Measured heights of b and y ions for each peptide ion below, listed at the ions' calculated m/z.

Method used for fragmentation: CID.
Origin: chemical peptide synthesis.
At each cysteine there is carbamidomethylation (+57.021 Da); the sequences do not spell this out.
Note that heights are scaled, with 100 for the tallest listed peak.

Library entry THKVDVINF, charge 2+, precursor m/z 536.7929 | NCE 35
793.457 : 100 = b7
454.253 : 97 = b8 2+
280.129 : 46 = y2
834.472 : 43 = y7
680.373 : 30 = b6
492.282 : 26 = y4
486.269 : 24 = y8 2+
239.114 : 24 = b2
907.500 : 20 = b8
166.086 : 19 = y1
397.232 : 13 = b7 2+
393.213 : 13 = y3
581.304 : 10 = b5
706.377 : 9 = y6
466.277 : 9 = b4
367.209 : 7 = b3
607.309 : 3 = y5
417.740 : 2 = y7 2+
291.156 : 1 = b5 2+
971.531 : 1 = y8

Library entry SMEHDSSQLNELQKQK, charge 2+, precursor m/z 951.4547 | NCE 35
600.208 : 100 = b5
887.495 : 80 = y7
1302.701 : 60 = y11
777.897 : 56 = y13 2+
878.402 : 45 = b15 2+
1015.415 : 31 = b9
1417.728 : 31 = y12
1499.643 : 29 = b13
1000.579 : 26 = y8
1371.584 : 25 = b12
1258.500 : 23 = b11
1627.738 : 23 = b14
902.331 : 19 = b8
644.409 : 17 = y5
842.418 : 16 = y14 2+
687.240 : 15 = b6
773.452 : 15 = y6
1215.669 : 12 = y10
485.181 : 12 = b4
531.325 : 12 = y4
1128.637 : 11 = y9
1129.458 : 11 = b10
774.272 : 10 = b7
403.266 : 8 = y3
709.368 : 6 = y12 2+
814.373 : 5 = b14 2+
651.854 : 4 = y11 2+
1554.787 : 3 = y13
565.233 : 2 = b10 2+
686.296 : 2 = b12 2+
275.171 : 1 = y2
608.338 : 1 = y10 2+
1683.830 : 1 = y14
1755.797 : 1 = b15
508.211 : 1 = b9 2+

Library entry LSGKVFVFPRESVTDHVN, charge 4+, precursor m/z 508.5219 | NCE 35
639.999 : 100 = y17 3+
610.988 : 56 = y16 3+
577.283 : 48 = y10 2+
650.818 : 13 = y11 2+
585.263 : 10 = y5
674.375 : 9 = b12 2+
600.653 : 8 = b16 3+
731.445 : 7 = b7
434.214 : 5 = y11 3+
439.760 : 5 = b8 2+
700.352 : 5 = y12 2+
723.909 : 4 = b13 2+
773.886 : 4 = y13 2+
774.433 : 4 = b14 2+
633.676 : 3 = b17 3+
632.377 : 3 = b6
366.226 : 3 = b7 2+
201.123 : 3 = b2
450.707 : 3 = y8 2+
449.919 : 2 = b12 3+
293.135 : 2 = y5 2+
823.420 : 2 = y14 2+
352.840 : 2 = y9 3+
385.191 : 2 = y10 3+
831.946 : 2 = b15 2+
484.215 : 2 = y4
467.237 : 2 = y12 3+
369.188 : 1 = y3
485.308 : 1 = b5
482.942 : 1 = b13 3+
316.692 : 1 = b6 2+
878.513 : 1 = b8
516.624 : 1 = b14 3+
566.337 : 1 = b10 2+
630.859 : 1 = b11 2+
232.129 : 1 = y2
684.331 : 1 = y6
900.476 : 1 = b16 2+
554.966 : 1 = b15 3+
386.185 : 1 = y7 2+
386.240 : 1 = b4
528.757 : 1 = y9 2+
549.283 : 1 = y14 3+
420.908 : 1 = b11 3+
342.669 : 1 = y6 2+
185.098 : 1 = y3 2+
771.363 : 1 = y7
243.158 : 1 = b5 2+
258.145 : 1 = b3
242.611 : 1 = y4 2+
887.468 : 1 = y15 2+

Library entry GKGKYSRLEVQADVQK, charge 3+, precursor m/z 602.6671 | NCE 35
810.939 : 100 = y14 2+
716.881 : 58 = b13 2+
830.444 : 32 = b15 2+
766.415 : 30 = b14 2+
718.381 : 29 = y12 2+
374.240 : 15 = y3
593.333 : 14 = y10 2+
782.428 : 12 = y13 2+
636.849 : 8 = y11 2+
510.285 : 7 = b9 2+
560.304 : 7 = y5
623.849 : 6 = b11 2+
659.367 : 5 = b12 2+
559.819 : 4 = b10 2+
186.124 : 4 = b2
787.431 : 4 = y7
688.362 : 3 = y6
371.240 : 2 = b4
275.171 : 2 = y2
489.267 : 2 = y4
1019.563 : 2 = b9
1118.632 : 2 = b10
534.303 : 1 = b5
515.282 : 1 = y9 2+
890.521 : 1 = b8
389.222 : 1 = b7 2+
916.473 : 1 = y8
445.764 : 1 = b8 2+
1029.557 : 1 = y9
243.145 : 1 = b3
621.336 : 1 = b6
777.437 : 1 = b7
394.219 : 1 = y7 2+
1246.690 : 1 = b11
245.137 : 1 = y4 2+
1317.727 : 1 = b12
1432.754 : 1 = b13
1531.823 : 1 = b14
1435.754 : 1 = y12

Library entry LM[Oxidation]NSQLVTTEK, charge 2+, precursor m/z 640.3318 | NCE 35
1019.537 : 100 = y9
478.251 : 71 = y4
577.319 : 29 = y5
690.403 : 28 = y6
583.790 : 25 = y10 2+
802.413 : 21 = b7
905.494 : 21 = y8
261.127 : 20 = b2
818.462 : 19 = y7
377.203 : 16 = y3
590.260 : 10 = b5
703.344 : 9 = b6
462.202 : 7 = b4
903.460 : 5 = b8
375.170 : 5 = b3
1133.551 : 4 = b10
276.155 : 4 = y2
1004.508 : 2 = b9
1166.572 : 2 = y10
510.272 : 2 = y9 2+
453.251 : 1 = y8 2+

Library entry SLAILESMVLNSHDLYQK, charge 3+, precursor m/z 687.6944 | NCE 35
930.980 : 100 = y16 2+
838.919 : 67 = y14 2+
895.461 : 35 = y15 2+
782.377 : 29 = y13 2+
717.856 : 6 = y12 2+
272.160 : 6 = b3
385.245 : 5 = b4
498.329 : 4 = b5
502.743 : 3 = y8 2+
608.820 : 3 = y10 2+
627.371 : 3 = b6
559.285 : 2 = y9 2+
201.123 : 2 = b2
714.403 : 2 = b7
666.346 : 1 = y5
1057.596 : 1 = b10
755.882 : 1 = b14 2+
890.437 : 1 = y7
845.444 : 1 = b8
944.512 : 1 = b9
445.722 : 1 = y7 2+
987.522 : 1 = y17 2+
1004.480 : 1 = y8
551.319 : 1 = y4
893.956 : 1 = b16 2+
438.235 : 1 = y3
698.369 : 1 = b13 2+
1171.639 : 1 = b11
275.171 : 1 = y2
1117.564 : 1 = y9
402.206 : 1 = y6 2+
1216.632 : 1 = y10
276.163 : 1 = y4 2+
333.676 : 1 = y5 2+
1434.705 : 1 = y12
1258.671 : 1 = b12

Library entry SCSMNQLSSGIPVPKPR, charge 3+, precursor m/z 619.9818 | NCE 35
805.938 : 100 = y15 2+
806.525 : 100 = y7
696.902 : 20 = y13 2+
693.441 : 16 = y6
762.422 : 16 = y14 2+
575.851 : 13 = y11 2+
519.309 : 11 = y10 2+
347.224 : 8 = y6 2+
497.319 : 7 = y4
248.070 : 6 = b2
639.880 : 3 = y12 2+
335.102 : 3 = b3
1052.414 : 3 = b10
475.793 : 2 = y9 2+
580.185 : 2 = b5
596.388 : 2 = y5
708.244 : 2 = b6
249.163 : 1 = y4 2+
1165.498 : 1 = b11
821.328 : 1 = b7
466.142 : 1 = b4
432.277 : 1 = y8 2+
793.887 : 1 = b15 2+
842.413 : 1 = b16 2+
403.766 : 1 = y7 2+
272.172 : 1 = y2
908.360 : 1 = b8
885.953 : 1 = y16 2+
950.578 : 1 = y9
1037.610 : 1 = y10
863.546 : 1 = y8
995.392 : 1 = b9
400.267 : 1 = y3
1150.694 : 1 = y11
1361.619 : 1 = b13
175.119 : 1 = y1
1523.836 : 1 = y14
1262.550 : 1 = b12

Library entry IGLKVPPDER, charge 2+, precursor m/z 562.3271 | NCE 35
613.294 : 100 = y5
820.493 : 74 = b8
304.162 : 71 = y2
511.360 : 67 = b5
712.362 : 29 = y6
412.292 : 24 = b4
505.785 : 24 = y9 2+
477.274 : 18 = y8 2+
175.119 : 12 = y1
516.241 : 11 = y4
949.535 : 10 = b9
419.188 : 6 = y3
475.271 : 6 = b9 2+
840.457 : 5 = y7
420.732 : 5 = y7 2+
608.413 : 4 = b6
705.466 : 4 = b7
353.237 : 2 = b7 2+
256.184 : 2 = b5 2+
284.197 : 1 = b3
1010.563 : 1 = y9
171.113 : 1 = b2
953.541 : 1 = y8
356.685 : 1 = y6 2+

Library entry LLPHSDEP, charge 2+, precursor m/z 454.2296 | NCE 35
681.284 : 100 = y6
792.389 : 69 = b7
227.175 : 31 = b2
663.346 : 13 = b6
396.698 : 5 = b7 2+
341.146 : 5 = y6 2+
794.368 : 2 = y7
447.172 : 2 = y4
245.113 : 2 = y2
332.177 : 1 = b6 2+
461.287 : 1 = b4
397.688 : 1 = y7 2+
548.319 : 1 = b5
360.140 : 1 = y3
584.231 : 1 = y5
324.228 : 1 = b3
231.147 : 1 = b4 2+
292.619 : 1 = y5 2+

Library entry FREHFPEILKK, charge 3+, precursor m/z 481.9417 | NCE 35
359.177 : 100 = b5 2+
364.239 : 96 = y6 2+
570.278 : 79 = b4
727.471 : 74 = y6
717.347 : 74 = b5
649.356 : 61 = b10 2+
585.309 : 34 = b9 2+
437.773 : 32 = y7 2+
528.767 : 25 = b8 2+
472.225 : 18 = b7 2+
285.643 : 10 = b4 2+
501.376 : 9 = y4
630.419 : 8 = y5
1169.610 : 6 = b9
407.703 : 6 = b6 2+
147.113 : 6 = y1
1056.526 : 5 = b8
388.292 : 3 = y3
943.442 : 2 = b7
874.540 : 2 = y7
275.208 : 2 = y2
506.303 : 1 = y8 2+
304.177 : 1 = b2
217.113 : 1 = b3 2+
251.192 : 1 = y4 2+
814.399 : 1 = b6
315.713 : 1 = y5 2+
138.108 : 1 = y2 2+
152.592 : 1 = b2 2+

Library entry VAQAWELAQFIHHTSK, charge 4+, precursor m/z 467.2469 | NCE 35
591.325 : 100 = y10 2+
655.846 : 74 = y11 2+
534.783 : 71 = y9 2+
685.330 : 33 = b6
499.264 : 28 = y8 2+
499.593 : 28 = y12 3+
784.404 : 19 = y13 2+
556.288 : 17 = b5
370.208 : 15 = b4
171.113 : 14 = b2
299.171 : 13 = b3
356.858 : 12 = y9 3+
748.886 : 11 = y12 2+
798.414 : 7 = b7
361.701 : 5 = y6 2+
573.958 : 3 = b15 3+
335.193 : 2 = y3
609.310 : 2 = y5
333.179 : 2 = y8 3+
511.265 : 2 = b13 3+
722.394 : 2 = y6
305.159 : 2 = y5 2+
869.452 : 1 = b8
869.463 : 1 = y7
472.251 : 1 = y4
394.552 : 1 = y10 3+
766.394 : 1 = b13 2+
997.510 : 1 = b9
997.521 : 1 = y8
848.434 : 1 = y14 2+
234.145 : 1 = y2
236.629 : 1 = y4 2+
147.113 : 1 = y1
290.492 : 1 = y7 3+
241.470 : 1 = y6 3+
1144.579 : 1 = b10
168.100 : 1 = y3 2+
158.089 : 1 = y4 3+
697.864 : 1 = b12 2+
1068.558 : 1 = y9